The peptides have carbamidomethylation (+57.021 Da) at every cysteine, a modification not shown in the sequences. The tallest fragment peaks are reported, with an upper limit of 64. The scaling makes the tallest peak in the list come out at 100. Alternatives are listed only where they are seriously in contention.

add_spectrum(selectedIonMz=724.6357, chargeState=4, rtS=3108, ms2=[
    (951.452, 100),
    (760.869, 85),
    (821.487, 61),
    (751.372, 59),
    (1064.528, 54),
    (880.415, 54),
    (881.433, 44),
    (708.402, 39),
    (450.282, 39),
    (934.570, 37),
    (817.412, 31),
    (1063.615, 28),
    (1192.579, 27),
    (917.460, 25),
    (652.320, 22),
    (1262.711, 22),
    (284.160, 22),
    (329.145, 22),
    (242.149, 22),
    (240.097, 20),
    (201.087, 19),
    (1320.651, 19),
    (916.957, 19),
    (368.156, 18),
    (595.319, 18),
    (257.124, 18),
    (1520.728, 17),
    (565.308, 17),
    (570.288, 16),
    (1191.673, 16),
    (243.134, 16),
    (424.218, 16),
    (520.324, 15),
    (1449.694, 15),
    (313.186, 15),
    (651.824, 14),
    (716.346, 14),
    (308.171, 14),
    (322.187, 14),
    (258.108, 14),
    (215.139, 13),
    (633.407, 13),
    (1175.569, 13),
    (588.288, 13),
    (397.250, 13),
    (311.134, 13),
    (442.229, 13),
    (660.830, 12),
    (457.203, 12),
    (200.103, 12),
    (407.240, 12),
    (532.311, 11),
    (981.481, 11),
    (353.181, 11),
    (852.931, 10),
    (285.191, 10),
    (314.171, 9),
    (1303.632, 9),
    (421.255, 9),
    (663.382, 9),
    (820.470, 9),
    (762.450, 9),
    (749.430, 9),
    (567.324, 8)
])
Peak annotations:
m/z 200.10: AGA internal
m/z 201.09: Q[Deamidated]A internal
m/z 215.14: TL internal
m/z 240.10: EQ-H2O internal
m/z 242.15: QL internal
m/z 243.13: LQ[Deamidated] internal
m/z 257.12: QQ internal
m/z 258.11: EQ internal
m/z 284.16: b3-H2O
m/z 308.17: GHL internal
m/z 311.13: AEQ-H2O internal
m/z 313.19: QLA internal
m/z 314.17: LQ[Deamidated]A internal
m/z 322.19: y2
m/z 329.15: AEQ internal
m/z 407.24: LVGH internal
m/z 421.26: GHLL internal
m/z 442.23: IAEQ internal
m/z 450.28: y3
m/z 457.20: AEQQ internal
m/z 532.31: b10^2
m/z 565.31: y4
m/z 567.32: a6
m/z 588.29: y10-NH3^2
m/z 595.32: b6
m/z 651.82: y11-H2O^2
m/z 652.32: y11-NH3^2
m/z 660.83: y11^2
m/z 708.40: b7
m/z 716.35: y12-H2O^2
m/z 751.37: y6
m/z 760.87: y13^2
m/z 817.41: y14^2
m/z 821.49: b8
m/z 852.93: y15^2
m/z 880.42: y7
m/z 881.43: y16^2
m/z 916.96: y17^2
m/z 917.46: y17^2 M+1
m/z 934.57: b9
m/z 951.45: y8
m/z 981.48: y18^2
m/z 1063.62: b10
m/z 1064.53: y9
m/z 1175.57: y10-NH3
m/z 1191.67: b12
m/z 1262.71: b13
m/z 1303.63: y11-NH3
m/z 1320.65: y11
m/z 1449.69: y12
m/z 1520.73: y13
Proposed peptides:
#1 STLVGHLLLQ[Deamidated]AGAIAEQQLAEGEDKFR, probability 0.99
Modifications: deamidation on Q10
Chemical formula: C127H207N35O42
Explained intensity: 88%
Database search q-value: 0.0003
Protein's organism: Methanothermobacter thermautotrophicus
Measured neutral mass: 2894.514 Da
Residues whose order the peaks leave open: S1-H6, G22-E23, F26-R27

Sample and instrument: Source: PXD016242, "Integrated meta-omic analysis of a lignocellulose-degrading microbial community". Proteins were subjected to digestion with trypsin. Peptides were fragmented with HCD and the spectra were recorded on Q Exactive.